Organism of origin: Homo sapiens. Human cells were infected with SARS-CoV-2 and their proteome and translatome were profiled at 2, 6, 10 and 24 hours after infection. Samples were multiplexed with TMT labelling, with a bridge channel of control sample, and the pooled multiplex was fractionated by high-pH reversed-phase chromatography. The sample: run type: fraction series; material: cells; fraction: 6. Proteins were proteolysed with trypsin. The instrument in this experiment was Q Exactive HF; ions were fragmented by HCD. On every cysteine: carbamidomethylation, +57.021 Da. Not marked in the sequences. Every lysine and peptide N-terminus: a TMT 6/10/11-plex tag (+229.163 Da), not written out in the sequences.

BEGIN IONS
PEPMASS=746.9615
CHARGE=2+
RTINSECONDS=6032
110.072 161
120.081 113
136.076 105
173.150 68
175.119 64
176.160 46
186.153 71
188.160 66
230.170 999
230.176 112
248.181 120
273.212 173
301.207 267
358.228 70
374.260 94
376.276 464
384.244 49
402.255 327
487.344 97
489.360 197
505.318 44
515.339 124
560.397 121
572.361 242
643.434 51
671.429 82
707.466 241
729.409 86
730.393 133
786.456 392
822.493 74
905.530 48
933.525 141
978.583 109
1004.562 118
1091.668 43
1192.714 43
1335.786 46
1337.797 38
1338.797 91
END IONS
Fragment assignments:
m/z 376.28: y1 +K
m/z 489.36: y2 +L
m/z 560.40: y3 +A
m/z 707.47: y4 +F
m/z 822.49: y5 +D
m/z 978.58: y7 +GV
m/z 1091.67: y8 +I
m/z 1192.71: y9 +T
m/z 301.21: b1 +A
m/z 402.26: b2 +T
m/z 515.34: b3 +I
m/z 572.36: b4 +G
m/z 671.43: b5 +V
m/z 786.46: b6 +D
m/z 933.53: b7 +F
m/z 1004.56: b8 +A
m/z 384.24: b2-H2O
m/z 273.21: a1
m/z 374.26: a2
m/z 487.34: a3
m/z 643.43: a5
m/z 905.53: a7
m/z 120.08: immonium F
m/z 230.17: whole tag
Leading candidate: ATIGVDFALK
Confidence: confident
Chemical formula: C64[13C]8H119N13[15N]2O18; Calculated mass: 1491.9067 Da; Cleavages seen: 9 of 9; Observed mass: 1491.908 Da; Residues whose order the peaks leave open: none